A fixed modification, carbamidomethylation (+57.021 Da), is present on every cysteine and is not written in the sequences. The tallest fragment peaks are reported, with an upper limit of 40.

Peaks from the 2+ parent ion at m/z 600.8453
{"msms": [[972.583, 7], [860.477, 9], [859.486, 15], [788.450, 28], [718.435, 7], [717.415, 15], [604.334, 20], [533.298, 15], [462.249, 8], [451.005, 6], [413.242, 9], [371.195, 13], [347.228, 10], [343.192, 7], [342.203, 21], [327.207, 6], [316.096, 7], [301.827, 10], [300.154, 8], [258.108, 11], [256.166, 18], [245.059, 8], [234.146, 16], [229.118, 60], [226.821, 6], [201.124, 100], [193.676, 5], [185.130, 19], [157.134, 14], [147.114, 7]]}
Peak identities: y1 +K at 147.114, y2 +S at 234.146, y3 +L at 347.228, y4 +D at 462.249, y5 +A at 533.298, y6 +A at 604.334, y7 +I at 717.415, y8 +A at 788.450, y9 +A at 859.486, y10 +L at 972.583, b2 +DI at 229.118, b3 +L at 342.203, b4 +A at 413.242, a2 at 201.124, int LA-CO at 157.134, int LA at 185.130, int LAA at 256.166, int AAD at 258.108, int ADL at 300.154, int IAAD at 371.195
Top hit: DILAAIAADLSK
Confidence: 99%
Molecular formula: C53H93N13O18
Calculated mass: 1199.6762 Da
Mass error: -0.1 ppm
Share of listed intensity explained: 85%
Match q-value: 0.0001
Neutral mass: 1199.676 Da
Residues the ladder does not order: D1-I2

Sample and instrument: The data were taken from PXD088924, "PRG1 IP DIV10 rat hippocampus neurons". Sampled organism(s): Rattus norvegicus. The sample: material: primary hippocampal neurons, immunoprecipitate; time: 10 days in vitro. Digest: trypsin. MS instrument: Q Exactive HF-X. Note that fragments of known charge are reported as if singly charged.